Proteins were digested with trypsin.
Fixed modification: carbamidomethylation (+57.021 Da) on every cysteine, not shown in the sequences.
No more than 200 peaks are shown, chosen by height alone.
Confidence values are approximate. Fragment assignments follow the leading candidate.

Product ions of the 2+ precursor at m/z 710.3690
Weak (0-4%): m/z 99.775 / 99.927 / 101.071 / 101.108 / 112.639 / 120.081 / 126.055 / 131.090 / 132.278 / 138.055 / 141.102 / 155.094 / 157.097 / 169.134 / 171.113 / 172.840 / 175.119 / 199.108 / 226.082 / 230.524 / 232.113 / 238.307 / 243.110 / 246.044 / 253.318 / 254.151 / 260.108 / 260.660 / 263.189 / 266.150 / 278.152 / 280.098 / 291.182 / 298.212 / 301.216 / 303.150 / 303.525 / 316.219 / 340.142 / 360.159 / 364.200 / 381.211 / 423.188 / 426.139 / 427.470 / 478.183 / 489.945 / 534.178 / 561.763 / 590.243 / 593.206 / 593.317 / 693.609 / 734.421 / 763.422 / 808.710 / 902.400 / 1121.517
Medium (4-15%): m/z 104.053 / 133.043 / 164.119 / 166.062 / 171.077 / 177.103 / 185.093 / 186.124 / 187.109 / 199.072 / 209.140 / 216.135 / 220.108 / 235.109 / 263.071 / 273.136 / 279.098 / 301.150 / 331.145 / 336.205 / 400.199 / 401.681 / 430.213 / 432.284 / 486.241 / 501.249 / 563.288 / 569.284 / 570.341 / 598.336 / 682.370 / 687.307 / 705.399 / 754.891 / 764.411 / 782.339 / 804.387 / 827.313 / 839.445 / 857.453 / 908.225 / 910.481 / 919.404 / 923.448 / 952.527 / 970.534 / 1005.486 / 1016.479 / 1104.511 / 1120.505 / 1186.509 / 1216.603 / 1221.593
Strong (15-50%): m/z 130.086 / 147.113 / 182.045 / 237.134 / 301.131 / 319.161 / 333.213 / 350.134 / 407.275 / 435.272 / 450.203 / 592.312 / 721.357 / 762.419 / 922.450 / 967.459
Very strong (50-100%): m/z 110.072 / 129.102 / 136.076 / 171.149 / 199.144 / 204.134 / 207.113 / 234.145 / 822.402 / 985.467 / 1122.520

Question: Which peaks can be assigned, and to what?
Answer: y1 +K (147.11); y2 +G (204.13); y3 +D (319.16); y4 +M (450.20); y5 +L (563.29); y7 +GT (721.36); y8 +T (822.40); y9 +Y (985.47); y10 +H (1122.52); y10++ (561.76); y11 +V (1221.59); b2 +VV (199.14); b3 +V (298.21); b4 +H (435.27); b5 +Y (598.34); b8 +TGT (857.45); b9 +L (970.53); b11 +MD (1216.60); y1-H2O (129.10); y1-NH3 (130.09); y2-H2O (186.12); y2-NH3 (187.11); y3-H2O (301.15); y8-H2O (804.39); y9-H2O (967.46); y10-H2O (1104.51); b8-H2O (839.45); b9-H2O (952.53); a2 (171.15); a4 (407.28); a5 (570.34); internal VH-CO (209.14); internal VH (237.13); internal HY-CO (273.14); internal HY (301.13); internal VVH (336.21); internal LMD (360.16); internal VHY (400.20); internal YTGT (423.19); internal VHYT (501.25); Imm-K (101.11); Imm-M (104.05); Imm-H (110.07); Imm-Y (136.08); y1-NH3 isotope (131.09)

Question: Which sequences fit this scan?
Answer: VVVHYTGTLMDGK (almost certain)

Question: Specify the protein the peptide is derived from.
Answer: peptidylprolyl isomerase (Q8MTB4), residues 23 to 35.

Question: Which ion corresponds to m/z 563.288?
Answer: The ion y5 accounts for m/z 563.288: the last 5 residues (LMDGK), charge 1+.

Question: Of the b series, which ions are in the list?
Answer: b2, b3, b4, b5, b8, b9 and b11.